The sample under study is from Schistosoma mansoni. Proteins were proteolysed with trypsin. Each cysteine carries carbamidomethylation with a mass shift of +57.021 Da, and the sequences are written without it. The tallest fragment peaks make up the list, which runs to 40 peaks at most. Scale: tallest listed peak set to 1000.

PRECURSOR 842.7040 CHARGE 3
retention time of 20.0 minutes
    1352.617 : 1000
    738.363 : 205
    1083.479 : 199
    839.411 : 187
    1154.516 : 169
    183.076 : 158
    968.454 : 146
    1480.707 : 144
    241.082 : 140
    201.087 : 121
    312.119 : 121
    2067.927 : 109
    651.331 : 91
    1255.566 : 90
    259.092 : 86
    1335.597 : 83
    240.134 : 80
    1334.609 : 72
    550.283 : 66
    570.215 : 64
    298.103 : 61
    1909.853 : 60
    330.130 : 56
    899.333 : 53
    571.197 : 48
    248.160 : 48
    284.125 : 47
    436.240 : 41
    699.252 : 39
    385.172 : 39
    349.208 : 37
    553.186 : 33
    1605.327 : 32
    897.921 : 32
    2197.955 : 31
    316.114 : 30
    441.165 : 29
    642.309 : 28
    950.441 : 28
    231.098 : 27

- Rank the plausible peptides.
    EAEEGTDNAEKPTADETSTNSTTK (prob. 0.99)

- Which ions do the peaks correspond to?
  m/z 183.08: b2-H2O
m/z 201.09: b2
m/z 231.10: int(ET)
m/z 241.08: int(EE-H2O)
m/z 248.16: y2
m/z 259.09: int(EE)
m/z 298.10: int(EEG-H2O)
m/z 312.12: b3-H2O
m/z 316.11: int(EEG)
m/z 330.13: b3
m/z 349.21: y3
m/z 385.17: int(PTAD)
m/z 436.24: y4
m/z 441.17: b4-H2O
m/z 550.28: y5
m/z 651.33: y6
m/z 738.36: y7
m/z 839.41: y8
m/z 897.92: y17²⁺
m/z 899.33: b9-H2O
m/z 950.44: y9-H2O
m/z 968.45: y9
m/z 1083.48: y10
m/z 1154.52: y11
m/z 1255.57: y12
m/z 1334.61: y13-H2O
m/z 1335.60: y13-NH3
m/z 1352.62: y13
m/z 1480.71: y14
m/z 1909.85: y18
m/z 2067.93: y20

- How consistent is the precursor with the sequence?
  The theoretical value, m/z 842.7036, yields a relative error of +0.5 ppm.

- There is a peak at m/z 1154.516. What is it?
  The ion y11 gives the peak at m/z 1154.516; it corresponds to the last 11 residues (ADETSTNSTTK), charge 1+.

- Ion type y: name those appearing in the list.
  y2, y3, y4, y5, y6, y7, y8, y9, y10, y11, y12, y13, y14, y17, y18 and y20.